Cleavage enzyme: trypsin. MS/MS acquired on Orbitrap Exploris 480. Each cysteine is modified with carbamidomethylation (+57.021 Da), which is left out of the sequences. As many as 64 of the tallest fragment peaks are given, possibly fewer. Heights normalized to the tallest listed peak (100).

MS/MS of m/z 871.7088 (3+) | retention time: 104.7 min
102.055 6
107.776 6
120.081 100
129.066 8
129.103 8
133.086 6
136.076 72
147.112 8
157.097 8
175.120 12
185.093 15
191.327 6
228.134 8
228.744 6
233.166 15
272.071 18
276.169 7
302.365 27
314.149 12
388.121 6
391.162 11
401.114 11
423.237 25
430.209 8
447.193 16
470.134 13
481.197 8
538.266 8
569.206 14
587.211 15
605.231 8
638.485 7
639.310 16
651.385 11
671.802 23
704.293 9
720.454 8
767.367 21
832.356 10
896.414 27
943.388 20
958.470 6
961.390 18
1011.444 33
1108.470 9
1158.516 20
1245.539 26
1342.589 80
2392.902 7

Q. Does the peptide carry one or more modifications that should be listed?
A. No, nothing to report.

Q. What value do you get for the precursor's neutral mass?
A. The calculation (m/z − 1.00728) × 3 returns 2612.105 Da.

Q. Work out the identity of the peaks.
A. {"a1": 102.055, "imm(F)": 120.081, "imm(Y)": 136.076, "internal PS-28": 157.097, "y1": 175.120, "internal PS": 185.093, "internal LN": 228.134, "b2-18": 272.071, "y2": 276.169, "internal NEF": 391.162, "b3-18": 401.114, "y3": 423.237, "internal PSFD": 447.193, "y4": 538.266, "b5-18": 587.211, "b5": 605.231, "y5": 639.310, "y11(2+)": 671.802, "internal PSFDEQ": 704.293, "y6": 767.367, "b7": 832.356, "y7": 896.414, "b8-18": 943.388, "b8": 961.390, "y8": 1011.444, "b9": 1108.470, "y9": 1158.516, "y10": 1245.539, "y11": 1342.589}

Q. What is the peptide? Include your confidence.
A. ECESVLNEFYPSFDEQTDFTR
Match confidence: high, 99%
Runners-up: none found

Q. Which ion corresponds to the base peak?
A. The peak at m/z 120.081 is the ion imm(F), which here means the immonium ion of phenylalanine.

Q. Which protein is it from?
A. Fatty aldehyde dehydrogenase HFD1 (HFD1, Q04458), residues 292 to 312.